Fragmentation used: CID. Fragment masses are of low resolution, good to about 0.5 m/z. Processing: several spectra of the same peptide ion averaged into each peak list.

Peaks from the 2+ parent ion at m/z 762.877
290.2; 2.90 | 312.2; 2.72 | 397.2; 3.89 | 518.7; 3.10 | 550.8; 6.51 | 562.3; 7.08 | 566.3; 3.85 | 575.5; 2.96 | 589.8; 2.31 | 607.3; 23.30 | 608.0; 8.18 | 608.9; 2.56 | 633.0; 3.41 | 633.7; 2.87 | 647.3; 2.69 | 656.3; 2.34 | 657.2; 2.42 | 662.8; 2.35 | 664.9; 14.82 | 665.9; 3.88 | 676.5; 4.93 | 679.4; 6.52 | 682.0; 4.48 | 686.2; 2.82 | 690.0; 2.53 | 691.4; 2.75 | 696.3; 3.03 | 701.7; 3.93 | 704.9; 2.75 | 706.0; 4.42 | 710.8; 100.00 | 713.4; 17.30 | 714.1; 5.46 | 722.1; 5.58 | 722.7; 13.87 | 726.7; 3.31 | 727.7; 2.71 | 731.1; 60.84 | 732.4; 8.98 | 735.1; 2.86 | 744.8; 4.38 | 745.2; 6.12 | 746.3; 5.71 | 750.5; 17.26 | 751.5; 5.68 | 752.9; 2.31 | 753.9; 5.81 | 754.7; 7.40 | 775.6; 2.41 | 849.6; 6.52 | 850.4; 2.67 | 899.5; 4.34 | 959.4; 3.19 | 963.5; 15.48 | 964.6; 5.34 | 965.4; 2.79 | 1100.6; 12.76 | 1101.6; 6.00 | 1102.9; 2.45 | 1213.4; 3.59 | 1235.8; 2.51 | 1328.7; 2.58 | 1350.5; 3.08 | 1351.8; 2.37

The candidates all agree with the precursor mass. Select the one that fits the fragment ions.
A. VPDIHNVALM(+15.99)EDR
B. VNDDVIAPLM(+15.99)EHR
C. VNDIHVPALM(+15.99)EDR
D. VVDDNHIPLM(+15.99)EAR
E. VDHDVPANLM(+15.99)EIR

A, peptide VPDIHNVALM(+15.99)EDR.

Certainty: near certain, 99%
Interpreted peaks:
| m/z | ion |
|---|---|
| 290.2 | y2 +DR |
| 566.3 | y4 +M(+15.99)E |
| 679.4 | y5 +L |
| 750.5 | y6 +A |
| 849.6 | y7 +V |
| 963.5 | y8 +N |
| 1100.6 | y9 +H |
| 607.3 | y10^2 +I |
| 1328.7 | y11 +D |
| 664.9 | y11^2 |
| 713.4 | y12^2 +P |
| 312.2 | b3 +VPD |
| 562.3 | b5 +IH |
| 676.5 | b6 +N |
| 775.6 | b7 +V |
| 1235.8 | b11 |
| 732.4 | y6-18 |
| 751.5 | y6+i |
| 850.4 | y7+i |
| 964.6 | y8+i |
| 1101.6 | y9+i |